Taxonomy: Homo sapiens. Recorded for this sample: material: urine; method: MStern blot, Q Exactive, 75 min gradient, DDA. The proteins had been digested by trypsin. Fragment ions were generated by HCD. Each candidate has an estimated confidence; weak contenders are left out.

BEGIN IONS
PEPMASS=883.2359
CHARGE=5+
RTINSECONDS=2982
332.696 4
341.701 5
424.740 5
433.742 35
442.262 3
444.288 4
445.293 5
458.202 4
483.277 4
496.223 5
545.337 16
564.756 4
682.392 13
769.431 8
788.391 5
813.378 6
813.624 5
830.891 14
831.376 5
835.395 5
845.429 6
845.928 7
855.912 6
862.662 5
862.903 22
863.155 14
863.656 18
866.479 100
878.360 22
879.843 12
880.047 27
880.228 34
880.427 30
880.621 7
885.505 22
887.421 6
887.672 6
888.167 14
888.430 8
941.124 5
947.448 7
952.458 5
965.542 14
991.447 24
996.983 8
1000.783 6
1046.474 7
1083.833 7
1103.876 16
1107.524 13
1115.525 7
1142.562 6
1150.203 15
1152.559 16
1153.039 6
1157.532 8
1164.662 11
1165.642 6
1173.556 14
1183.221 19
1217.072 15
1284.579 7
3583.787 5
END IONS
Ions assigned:
866.479 → y8
433.742 → y8²⁺
880.047 → parent-NH3⁵⁺+i
991.447 → b8
878.360 → b7
545.337 → y5
965.542 → y9
682.392 → y6
879.843 → parent-NH3⁵⁺
1164.662 → y11
769.431 → y7
845.928 → y15²⁺+i
845.429 → y15²⁺
424.740 → y8-H2O²⁺
496.223 → b8²⁺
341.701 → y6²⁺
332.696 → y6-H2O²⁺
483.277 → y9²⁺
458.202 → b4
444.288 → y4
Possible sequences:
1) ADRDQYELLC(+57.02)LDNTRKPVDEYKDC(+57.02)HLAQVPSHTVVAR: 0.90
Modified residues: carbamidomethylation on C10 and carbamidomethylation on C24
Bonds covered: 11 of 36
Protein: Serotransferrin (TF, P02787)
Species: Homo sapiens
Observed mass: 4411.143 Da